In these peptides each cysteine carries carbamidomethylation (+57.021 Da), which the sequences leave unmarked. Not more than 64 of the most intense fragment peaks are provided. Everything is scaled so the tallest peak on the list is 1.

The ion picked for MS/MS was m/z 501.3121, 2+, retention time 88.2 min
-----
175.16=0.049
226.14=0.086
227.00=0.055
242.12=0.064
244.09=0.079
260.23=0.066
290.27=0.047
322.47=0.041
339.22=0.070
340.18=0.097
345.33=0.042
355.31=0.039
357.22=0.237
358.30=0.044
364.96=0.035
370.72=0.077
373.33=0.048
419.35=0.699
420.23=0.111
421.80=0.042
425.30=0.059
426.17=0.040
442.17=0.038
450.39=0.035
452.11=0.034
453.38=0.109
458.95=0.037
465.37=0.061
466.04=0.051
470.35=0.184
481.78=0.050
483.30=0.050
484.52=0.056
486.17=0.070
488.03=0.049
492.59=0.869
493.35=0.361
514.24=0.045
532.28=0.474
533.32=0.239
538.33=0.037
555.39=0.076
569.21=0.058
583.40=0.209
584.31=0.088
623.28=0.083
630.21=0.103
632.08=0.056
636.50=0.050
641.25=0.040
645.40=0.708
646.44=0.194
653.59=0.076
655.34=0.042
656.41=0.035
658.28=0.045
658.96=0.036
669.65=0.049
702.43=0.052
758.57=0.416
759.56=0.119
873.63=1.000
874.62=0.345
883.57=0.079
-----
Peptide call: KDILLPFR [secure]
Calculated mass: 1000.6070 Da
Intensity explained: 69%
Cleavages seen: 6 of 7
Residues whose order the peaks leave open: P6-F7
Ions assigned: y1 175.16; b2-18 226.14; b2 244.09; b3-18 339.22; b3-17 340.18; b3 357.22; b3 M+1 358.30; y3 419.35; y3 M+1 420.23; b4-17 453.38; b4 470.35; parent-18^2 492.59; y4 532.28; b5 583.40; b5 M+1 584.31; y5 645.40; y5 M+1 646.44; y6 758.57; y6 M+1 759.56; y7 873.63; y7 M+1 874.62

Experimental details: The sample was prepared from Canis lupus familiaris. Experimental condition: strain: MDCK; material: extracellular vesicles from conditioned medium; medium: MEM with 5% exosome-depleted FBS; extract: ultracentrifugation pellet, tryptic digest. The proteins underwent trypsin digestion. Instrument: LTQ Orbitrap Elite. Fragment masses are of low resolution, good to about 0.5 m/z.